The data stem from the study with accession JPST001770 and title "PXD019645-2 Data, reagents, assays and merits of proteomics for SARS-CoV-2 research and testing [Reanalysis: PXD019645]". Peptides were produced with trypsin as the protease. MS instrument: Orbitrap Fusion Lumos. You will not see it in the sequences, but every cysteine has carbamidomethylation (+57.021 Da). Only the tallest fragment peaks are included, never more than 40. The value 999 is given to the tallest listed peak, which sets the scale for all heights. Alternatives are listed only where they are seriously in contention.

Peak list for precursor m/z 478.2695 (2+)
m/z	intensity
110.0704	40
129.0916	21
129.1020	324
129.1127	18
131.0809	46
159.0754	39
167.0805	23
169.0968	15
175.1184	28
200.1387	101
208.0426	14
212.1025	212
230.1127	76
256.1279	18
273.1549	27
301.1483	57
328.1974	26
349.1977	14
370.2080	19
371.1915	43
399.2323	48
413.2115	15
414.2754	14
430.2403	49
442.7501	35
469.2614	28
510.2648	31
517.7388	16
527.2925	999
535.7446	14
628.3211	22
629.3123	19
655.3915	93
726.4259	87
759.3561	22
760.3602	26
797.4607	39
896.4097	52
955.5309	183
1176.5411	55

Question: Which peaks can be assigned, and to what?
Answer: 175.1184 y1 +R, 430.2403 y4 +PTG, 527.2925 y5 +P, 655.3915 y6 +K, 328.1974 y6²⁺, 726.4259 y7 +A, 797.4607 y8 +A, 399.2323 y8²⁺, 442.7501 y9²⁺ +S, 159.0754 b2 +AS, 230.1127 b3 +A, 301.1483 b4 +A, 413.2115 y4-NH3, 510.2648 y5-NH3, 212.1025 b3-H2O, 131.0809 a2, 273.1549 a4, 469.2614 precursor-H2O²⁺, 955.5309 precursor, 200.1387 int AK, 256.1279 int PTG, 129.1127 Imm-R

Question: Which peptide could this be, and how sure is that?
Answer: {"ASAAKPPTGR": "confident"}

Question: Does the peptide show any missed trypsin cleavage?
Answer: No site was missed.